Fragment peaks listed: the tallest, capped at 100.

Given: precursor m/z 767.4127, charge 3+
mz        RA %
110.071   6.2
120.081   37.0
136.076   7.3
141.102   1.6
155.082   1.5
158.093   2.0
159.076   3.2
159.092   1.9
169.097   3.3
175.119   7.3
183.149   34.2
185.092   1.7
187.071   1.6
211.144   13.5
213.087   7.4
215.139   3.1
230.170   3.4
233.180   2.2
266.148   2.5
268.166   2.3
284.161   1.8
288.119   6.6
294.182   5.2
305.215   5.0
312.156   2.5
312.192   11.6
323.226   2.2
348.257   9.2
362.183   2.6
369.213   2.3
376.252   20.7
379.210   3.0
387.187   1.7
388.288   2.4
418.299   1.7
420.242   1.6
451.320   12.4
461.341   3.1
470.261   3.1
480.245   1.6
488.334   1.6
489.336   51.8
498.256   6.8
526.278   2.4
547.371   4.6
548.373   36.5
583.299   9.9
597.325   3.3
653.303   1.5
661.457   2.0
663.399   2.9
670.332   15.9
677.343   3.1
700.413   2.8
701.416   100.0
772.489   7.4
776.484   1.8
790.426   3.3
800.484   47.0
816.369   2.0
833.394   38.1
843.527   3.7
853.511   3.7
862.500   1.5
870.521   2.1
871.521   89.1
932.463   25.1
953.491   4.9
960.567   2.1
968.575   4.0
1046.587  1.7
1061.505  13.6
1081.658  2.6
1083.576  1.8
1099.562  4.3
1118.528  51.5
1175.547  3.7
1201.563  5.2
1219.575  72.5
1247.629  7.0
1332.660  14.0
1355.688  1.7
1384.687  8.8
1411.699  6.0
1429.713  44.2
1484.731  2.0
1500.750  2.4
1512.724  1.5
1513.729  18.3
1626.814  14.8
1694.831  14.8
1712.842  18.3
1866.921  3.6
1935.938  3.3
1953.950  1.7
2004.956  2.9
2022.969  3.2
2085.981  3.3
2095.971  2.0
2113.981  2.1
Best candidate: [TMTpro]-ALPDVAPITGEVYSGFGFR (confidence 99%)
Mods: a TMTpro tag on the N-terminus
Monoisotopic mass: 2299.2173 Da
Cleavages seen: 16 of 18
Source protein: Laminin subunit alpha-5 (Lama5, F1MAN8)
Protein positions: 3136-3154
Organism: Rattus norvegicus
Measured neutral mass: 2299.216 Da
Cleavage: one end was not made by the enzyme
Order not fixed by the main ion series: P3-D4, G17-F18
Peak labels:
175.12  y_1
379.21  y_3
526.28  y_4
583.30  y_5
670.33  y_6
833.39  y_7
932.46  y_8
1061.51  y_9
1118.53  y_10
1219.58  y_11
1332.66  y_12
1429.71  y_13
1500.75  y_14
376.25  b_1
489.34  b_2
701.42  b_4
800.48  b_5
871.52  b_6
968.58  b_7
1081.66  b_8
158.09  y_1-17
362.18  y_3-17
653.30  y_6-17
816.37  y_7-17
1201.56  y_11-18
1411.70  y_13-18
853.51  b_6-18
348.26  a_1
461.34  a_2
772.49  a_5
843.53  a_6
141.10  int(AP-28)
159.08  int(TG)
169.10  int(AP)
183.15  int(LP-28)
185.09  int(PD-28)
187.07  int(GE)
211.14  int(LP)
213.09  int(PD)
215.14  int(IT)
268.17  int(VAP)
288.12  int(TGE)
294.18  int(PIT-18)
312.16  int(PDV)
312.19  int(PIT)
369.21  int(PITG)
387.19  int(TGEV)
480.25  int(PDVAP)
498.26  int(PITGE)
597.33  int(PITGEV)
120.08  F immonium
136.08  Y immonium
305.22  intact tag

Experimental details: The biological material was derived from Rattus norvegicus. Recorded for this sample: material: hippocampus; time: aged (70 weeks old at start); tmt mix: ethanol gavage and water gavage rats; fraction: 8. The proteins were cleaved with trypsin. MS instrument: Q Exactive HF.